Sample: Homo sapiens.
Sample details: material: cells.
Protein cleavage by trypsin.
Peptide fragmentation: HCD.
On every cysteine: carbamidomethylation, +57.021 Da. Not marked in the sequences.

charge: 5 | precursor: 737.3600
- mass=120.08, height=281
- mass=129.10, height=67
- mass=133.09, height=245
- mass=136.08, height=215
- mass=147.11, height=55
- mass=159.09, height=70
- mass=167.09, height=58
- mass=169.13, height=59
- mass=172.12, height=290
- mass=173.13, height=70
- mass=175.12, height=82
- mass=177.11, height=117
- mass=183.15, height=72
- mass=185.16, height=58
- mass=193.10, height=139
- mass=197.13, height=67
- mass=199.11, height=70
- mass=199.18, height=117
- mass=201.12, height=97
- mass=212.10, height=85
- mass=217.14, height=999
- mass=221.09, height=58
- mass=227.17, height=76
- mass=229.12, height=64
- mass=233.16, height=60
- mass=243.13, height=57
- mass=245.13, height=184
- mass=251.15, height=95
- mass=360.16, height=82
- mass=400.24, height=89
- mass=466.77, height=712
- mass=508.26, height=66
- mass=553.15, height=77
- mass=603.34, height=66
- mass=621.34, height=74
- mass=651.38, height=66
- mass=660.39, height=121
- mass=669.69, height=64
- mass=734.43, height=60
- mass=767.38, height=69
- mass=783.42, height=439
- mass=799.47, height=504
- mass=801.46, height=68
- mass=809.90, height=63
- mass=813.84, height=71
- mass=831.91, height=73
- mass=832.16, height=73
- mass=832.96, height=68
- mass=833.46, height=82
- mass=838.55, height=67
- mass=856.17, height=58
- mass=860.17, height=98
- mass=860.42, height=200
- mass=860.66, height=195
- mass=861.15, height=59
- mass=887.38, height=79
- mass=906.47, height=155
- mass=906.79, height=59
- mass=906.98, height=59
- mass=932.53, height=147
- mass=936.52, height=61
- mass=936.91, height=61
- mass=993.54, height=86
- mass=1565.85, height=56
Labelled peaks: 120.08 (imm. F); 136.08 (imm. Y); 175.12 (y1); 217.14 (a2); 245.13 (b2); 360.16 (b3); 400.24 (y7(2+)); 603.34 (y5); 621.34 (y11(2+)); 783.42 (y14(2+)); 799.47 (y7); 832.96 (y15(2+)); 833.46 (y15(2+)+i); 936.52 (y8); 993.54 (y9); 1565.85 (y14)
Call: MLDSGADYLHLDVMDGHFVPNITFGHPVVESLR at M+1 (0.90)
Modifications: none; Elemental formula: C165H249N43O49S2; Calculated mass: 3680.7756 Da; Matched intensity: 40%; Bonds covered: 10 of 32; Observed mass: 3681.764 Da (M+1 peak); Stretches of unproven order: M1-L2, S4-F18, P20-I22, T23-F24, P27-V28, V29-L32